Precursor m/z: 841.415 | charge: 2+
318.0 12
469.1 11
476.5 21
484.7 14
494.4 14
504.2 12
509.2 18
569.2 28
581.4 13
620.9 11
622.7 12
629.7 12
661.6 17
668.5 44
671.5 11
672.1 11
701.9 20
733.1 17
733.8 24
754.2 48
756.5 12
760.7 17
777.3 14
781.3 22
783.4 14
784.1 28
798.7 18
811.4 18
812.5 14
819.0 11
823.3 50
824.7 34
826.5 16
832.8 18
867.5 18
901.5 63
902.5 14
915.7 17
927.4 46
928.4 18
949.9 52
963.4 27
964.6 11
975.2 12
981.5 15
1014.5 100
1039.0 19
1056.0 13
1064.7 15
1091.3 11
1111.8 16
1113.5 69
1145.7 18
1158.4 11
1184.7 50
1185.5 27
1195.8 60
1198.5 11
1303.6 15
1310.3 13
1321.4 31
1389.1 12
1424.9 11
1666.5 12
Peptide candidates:
  DSGTHAVIFYDDLTK (99%)
Modified residues: none
Formula: C75H112N18O26
Matched intensity: 39%
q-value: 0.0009
Residues the ladder does not order: S2-H5, D11-K15
Fragment annotation: 569.2 is b6, 661.6 is y11++ or b12++, 668.5 is b7, 754.2 is y6, 781.3 is b8, 784.1 is y14++, 901.5 is y7, 902.5 is y7 iso1, 1014.5 is y8, 1091.3 is b10, 1113.5 is y9, 1184.7 is y10, 1185.5 is y10 iso1, 1303.6 is b12-H2O or y11-H2O, 1321.4 is b12 or y11

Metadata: Cells harvested by centrifugation; 100 µg total protein digested per sample; peptides separated into eight fractions, each analysed by LC-MS/MS on LTQ Orbitrap Elite. Sample conditions: organism: Thraustochytrium sp; strain: ATCC 26185; material: cells; treatment: NaCl 0 g/L. Proteolysis was carried out with trypsin. Tandem mass spectra were obtained by CID. The fragment scans are low resolution (about ±0.5 m/z).